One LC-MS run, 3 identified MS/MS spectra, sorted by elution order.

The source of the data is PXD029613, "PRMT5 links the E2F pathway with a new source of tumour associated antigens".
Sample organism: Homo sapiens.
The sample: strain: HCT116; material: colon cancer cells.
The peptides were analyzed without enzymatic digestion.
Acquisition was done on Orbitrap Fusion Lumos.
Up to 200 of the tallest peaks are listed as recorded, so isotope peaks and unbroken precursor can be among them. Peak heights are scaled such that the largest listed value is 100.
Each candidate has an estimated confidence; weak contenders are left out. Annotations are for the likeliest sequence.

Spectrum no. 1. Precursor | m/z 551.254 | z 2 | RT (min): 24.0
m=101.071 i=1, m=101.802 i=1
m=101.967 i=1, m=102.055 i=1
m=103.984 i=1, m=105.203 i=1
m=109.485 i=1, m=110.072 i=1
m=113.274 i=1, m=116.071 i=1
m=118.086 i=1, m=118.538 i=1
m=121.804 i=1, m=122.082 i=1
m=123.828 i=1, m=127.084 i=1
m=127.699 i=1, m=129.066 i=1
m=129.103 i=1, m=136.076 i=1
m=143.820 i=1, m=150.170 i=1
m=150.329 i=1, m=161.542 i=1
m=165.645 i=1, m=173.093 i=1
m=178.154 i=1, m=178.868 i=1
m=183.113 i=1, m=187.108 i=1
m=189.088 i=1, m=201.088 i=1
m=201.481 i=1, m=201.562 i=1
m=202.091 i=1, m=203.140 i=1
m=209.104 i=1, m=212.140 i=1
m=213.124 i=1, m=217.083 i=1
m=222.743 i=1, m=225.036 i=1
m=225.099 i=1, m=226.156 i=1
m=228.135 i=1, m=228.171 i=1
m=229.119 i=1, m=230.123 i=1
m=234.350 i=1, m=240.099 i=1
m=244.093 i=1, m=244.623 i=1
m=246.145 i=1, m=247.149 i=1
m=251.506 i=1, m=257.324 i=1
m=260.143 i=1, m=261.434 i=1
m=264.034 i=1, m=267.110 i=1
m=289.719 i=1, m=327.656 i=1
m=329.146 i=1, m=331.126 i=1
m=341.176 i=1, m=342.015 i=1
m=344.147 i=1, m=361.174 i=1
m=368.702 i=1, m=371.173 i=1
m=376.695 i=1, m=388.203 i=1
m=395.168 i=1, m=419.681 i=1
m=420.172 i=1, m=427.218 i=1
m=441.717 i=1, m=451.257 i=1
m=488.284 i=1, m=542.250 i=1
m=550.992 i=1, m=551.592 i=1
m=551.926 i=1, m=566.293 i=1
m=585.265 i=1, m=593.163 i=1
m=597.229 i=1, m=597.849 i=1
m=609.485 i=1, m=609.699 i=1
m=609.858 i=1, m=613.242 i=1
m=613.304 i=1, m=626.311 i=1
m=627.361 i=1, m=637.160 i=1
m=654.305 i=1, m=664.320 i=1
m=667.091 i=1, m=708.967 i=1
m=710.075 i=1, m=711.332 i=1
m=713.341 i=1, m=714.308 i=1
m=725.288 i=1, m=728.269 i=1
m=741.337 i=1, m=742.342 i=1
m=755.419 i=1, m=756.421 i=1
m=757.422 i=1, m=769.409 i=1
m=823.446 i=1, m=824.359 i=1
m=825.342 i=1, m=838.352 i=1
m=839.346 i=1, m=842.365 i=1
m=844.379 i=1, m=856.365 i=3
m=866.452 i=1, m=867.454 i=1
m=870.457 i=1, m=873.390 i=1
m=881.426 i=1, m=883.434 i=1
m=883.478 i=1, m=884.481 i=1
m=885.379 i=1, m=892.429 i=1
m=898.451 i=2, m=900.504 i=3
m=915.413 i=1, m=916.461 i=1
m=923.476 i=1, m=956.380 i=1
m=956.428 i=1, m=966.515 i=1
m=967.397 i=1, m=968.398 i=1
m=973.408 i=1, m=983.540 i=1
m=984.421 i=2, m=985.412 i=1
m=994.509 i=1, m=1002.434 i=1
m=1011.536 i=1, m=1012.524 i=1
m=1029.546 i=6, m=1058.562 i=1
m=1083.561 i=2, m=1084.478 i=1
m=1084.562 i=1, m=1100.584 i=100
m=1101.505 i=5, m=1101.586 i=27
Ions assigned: y1 118.086, y2 246.145, y3 361.174, y5 585.265, y6 714.308, y7 842.365, y8 973.408, b2 260.143, b3 388.203, b5 654.305, b5++ 327.656, b6 741.337, b6++ 371.173, b7 856.365, b8 984.421, y2-H2O 228.135, y2-NH3 229.119, y3-NH3 344.147, y7-H2O 824.359, y7-NH3 825.342, y8-NH3 956.380, b7-H2O 838.352, b7-H2O++ 419.681, b7-NH3++ 420.172, b8-NH3 967.397, a5 626.311, a6 713.341, a8 956.428, prec-H2O++ 542.250, prec 1101.505, immonium Q 101.071, immonium E 102.055, immonium H 110.072, y2-NH3 M+1 230.123, y2 M+1 247.149, b6 M+1 742.342, b8-NH3 M+1 968.398
Proposed sequence: KMQEHSDQV
Conf.: 90%
Formula: C44H72N14O17S | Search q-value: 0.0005 | Protein match: DNA replication licensing factor MCM7 (MCM7, P33993) | Stretches of unproven order: none

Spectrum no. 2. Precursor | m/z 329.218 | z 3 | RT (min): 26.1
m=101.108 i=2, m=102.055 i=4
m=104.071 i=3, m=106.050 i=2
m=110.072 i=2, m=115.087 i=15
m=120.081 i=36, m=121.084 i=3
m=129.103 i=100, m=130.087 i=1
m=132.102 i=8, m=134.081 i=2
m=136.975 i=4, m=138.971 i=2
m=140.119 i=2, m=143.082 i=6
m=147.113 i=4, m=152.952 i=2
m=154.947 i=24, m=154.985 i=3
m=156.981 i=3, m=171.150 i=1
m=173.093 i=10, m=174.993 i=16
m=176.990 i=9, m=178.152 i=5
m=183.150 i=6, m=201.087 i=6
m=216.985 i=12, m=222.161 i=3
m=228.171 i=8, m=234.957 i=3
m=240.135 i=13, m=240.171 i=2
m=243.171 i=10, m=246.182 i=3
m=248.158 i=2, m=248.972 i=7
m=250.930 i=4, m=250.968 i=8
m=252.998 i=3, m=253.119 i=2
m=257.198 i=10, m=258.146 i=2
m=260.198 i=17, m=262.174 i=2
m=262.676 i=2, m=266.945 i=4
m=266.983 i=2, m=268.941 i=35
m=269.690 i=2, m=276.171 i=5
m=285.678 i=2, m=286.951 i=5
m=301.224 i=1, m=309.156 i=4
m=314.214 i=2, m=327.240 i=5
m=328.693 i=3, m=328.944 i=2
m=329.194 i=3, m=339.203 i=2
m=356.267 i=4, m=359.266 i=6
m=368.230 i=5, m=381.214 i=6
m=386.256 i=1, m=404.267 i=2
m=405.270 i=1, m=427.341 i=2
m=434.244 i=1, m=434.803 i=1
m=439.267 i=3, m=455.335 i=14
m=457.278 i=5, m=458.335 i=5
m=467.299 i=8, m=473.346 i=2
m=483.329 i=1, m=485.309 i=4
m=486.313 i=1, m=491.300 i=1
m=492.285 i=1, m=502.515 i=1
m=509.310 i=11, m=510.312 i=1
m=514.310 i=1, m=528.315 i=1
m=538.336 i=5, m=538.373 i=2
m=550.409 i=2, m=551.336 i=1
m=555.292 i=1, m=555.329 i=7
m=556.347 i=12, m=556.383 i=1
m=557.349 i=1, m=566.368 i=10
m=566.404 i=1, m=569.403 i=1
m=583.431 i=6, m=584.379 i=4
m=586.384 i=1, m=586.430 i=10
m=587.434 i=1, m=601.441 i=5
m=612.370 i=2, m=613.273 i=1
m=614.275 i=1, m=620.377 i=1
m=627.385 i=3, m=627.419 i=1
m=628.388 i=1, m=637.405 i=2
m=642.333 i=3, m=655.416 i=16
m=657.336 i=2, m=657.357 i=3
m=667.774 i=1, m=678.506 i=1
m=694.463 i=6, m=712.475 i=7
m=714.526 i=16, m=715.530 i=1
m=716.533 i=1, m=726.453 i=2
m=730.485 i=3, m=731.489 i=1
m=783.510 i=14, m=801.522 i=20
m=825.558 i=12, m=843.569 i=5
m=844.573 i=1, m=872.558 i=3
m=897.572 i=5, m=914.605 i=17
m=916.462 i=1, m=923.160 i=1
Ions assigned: y1 132.102, y2 260.198, y3 359.266, y4 458.335, y5 586.430, y6 714.526, y7 843.569, y8 914.605, b2 143.082, b5 528.315, b6 627.385, b7 726.453, y2-NH3 243.171, y5-NH3 569.403, y7-H2O 825.558, y8-NH3 897.572, a2 115.087, immonium K 101.108, immonium E 102.055, y5 M+1 587.434, b6 M+1 628.388, y6 M+1 715.530, y6 M+2 716.533, y7 M+1 844.573
Proposed sequence: AAEKKVVKI
Conf.: 99%
Formula: C45H84N12O12 | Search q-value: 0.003 | Protein match: SAP domain-containing ribonucleoprotein (SARNP, P82979) | Stretches of unproven order: none

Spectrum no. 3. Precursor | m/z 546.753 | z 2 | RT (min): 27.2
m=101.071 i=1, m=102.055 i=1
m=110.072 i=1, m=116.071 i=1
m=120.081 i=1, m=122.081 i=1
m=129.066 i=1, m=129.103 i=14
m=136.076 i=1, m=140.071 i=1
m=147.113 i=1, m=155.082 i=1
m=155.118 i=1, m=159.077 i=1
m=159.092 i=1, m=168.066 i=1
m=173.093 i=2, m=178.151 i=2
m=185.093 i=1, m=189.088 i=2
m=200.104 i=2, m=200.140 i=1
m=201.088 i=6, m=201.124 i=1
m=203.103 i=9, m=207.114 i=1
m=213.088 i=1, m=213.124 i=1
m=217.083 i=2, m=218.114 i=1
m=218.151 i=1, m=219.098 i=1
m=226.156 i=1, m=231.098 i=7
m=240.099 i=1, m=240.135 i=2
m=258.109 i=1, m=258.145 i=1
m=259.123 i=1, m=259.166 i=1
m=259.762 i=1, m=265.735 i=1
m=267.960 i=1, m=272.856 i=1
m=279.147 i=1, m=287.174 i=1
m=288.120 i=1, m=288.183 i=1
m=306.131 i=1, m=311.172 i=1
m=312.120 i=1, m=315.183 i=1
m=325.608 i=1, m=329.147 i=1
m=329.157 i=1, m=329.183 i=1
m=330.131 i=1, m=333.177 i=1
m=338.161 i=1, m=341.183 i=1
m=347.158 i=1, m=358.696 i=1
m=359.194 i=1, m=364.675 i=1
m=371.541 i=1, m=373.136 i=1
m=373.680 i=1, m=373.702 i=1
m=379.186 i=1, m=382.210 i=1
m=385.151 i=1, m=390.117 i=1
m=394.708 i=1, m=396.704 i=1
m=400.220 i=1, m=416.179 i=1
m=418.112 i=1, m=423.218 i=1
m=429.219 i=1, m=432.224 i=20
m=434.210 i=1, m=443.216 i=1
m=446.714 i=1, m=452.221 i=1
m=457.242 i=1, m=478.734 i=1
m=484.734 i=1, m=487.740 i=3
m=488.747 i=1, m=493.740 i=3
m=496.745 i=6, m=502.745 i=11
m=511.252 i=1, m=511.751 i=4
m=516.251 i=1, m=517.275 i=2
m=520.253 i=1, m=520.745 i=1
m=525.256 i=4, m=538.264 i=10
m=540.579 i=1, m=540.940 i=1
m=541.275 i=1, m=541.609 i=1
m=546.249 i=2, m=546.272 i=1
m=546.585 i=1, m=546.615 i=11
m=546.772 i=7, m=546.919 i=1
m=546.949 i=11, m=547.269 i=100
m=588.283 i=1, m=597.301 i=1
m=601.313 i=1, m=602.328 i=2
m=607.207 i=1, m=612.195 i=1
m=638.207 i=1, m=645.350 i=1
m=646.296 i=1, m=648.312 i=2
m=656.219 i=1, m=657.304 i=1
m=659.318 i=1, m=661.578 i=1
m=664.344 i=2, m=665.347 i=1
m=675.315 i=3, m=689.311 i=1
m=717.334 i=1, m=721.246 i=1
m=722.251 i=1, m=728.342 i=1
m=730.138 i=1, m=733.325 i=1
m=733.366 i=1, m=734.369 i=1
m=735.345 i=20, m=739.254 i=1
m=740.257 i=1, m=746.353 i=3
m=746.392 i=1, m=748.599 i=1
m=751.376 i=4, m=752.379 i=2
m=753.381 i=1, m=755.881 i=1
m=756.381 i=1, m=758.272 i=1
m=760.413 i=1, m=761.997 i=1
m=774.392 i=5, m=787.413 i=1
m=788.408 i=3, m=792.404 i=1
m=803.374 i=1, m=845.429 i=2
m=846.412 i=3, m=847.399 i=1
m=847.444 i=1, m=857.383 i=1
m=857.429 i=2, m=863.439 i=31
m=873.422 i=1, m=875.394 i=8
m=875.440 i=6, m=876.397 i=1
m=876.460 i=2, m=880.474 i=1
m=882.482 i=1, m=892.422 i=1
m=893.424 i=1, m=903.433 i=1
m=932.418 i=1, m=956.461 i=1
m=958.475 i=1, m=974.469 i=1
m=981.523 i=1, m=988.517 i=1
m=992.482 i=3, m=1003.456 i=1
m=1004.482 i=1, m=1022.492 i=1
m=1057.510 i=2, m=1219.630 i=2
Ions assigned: y2 218.114, y3 347.158, y9 892.422, y9++ 446.714, b2 201.088, b3 329.183, b4 400.220, b5 457.242, b6 588.283, b7 675.315, b7++ 338.161, b8 746.353, b8++ 373.680, b9 875.394, b10 1003.456, y2-H2O 200.104, y3-H2O 329.147, y3-NH3 330.131, b3-H2O 311.172, b4-H2O 382.210, b7-H2O 657.304, b7-H2O++ 329.157, b8-H2O 728.342, b8-H2O++ 364.675, b9-H2O 857.383, a2 173.093, a9 847.399, immonium Q 101.071, immonium E 102.055, b9 M+1 876.397, y9 M+1 893.424
Proposed sequence: AEKAGMSAEQA
Conf.: 90%
Formula: C43H73N13O18S | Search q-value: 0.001 | Protein match: Glutathione S-transferase kappa 1 (GSTK1, Q9Y2Q3) | Stretches of unproven order: A1-E2
Probably co-isolated: TEKSRWSEA, 2+, precursor 547.27. Ions: y2 219.098, b2 231.098, y3 306.131, b3 359.194, b5 602.328, y5 648.312, y6 735.345, b6 788.408, y7 863.439, b7 875.440, y8 992.482, b8 1004.482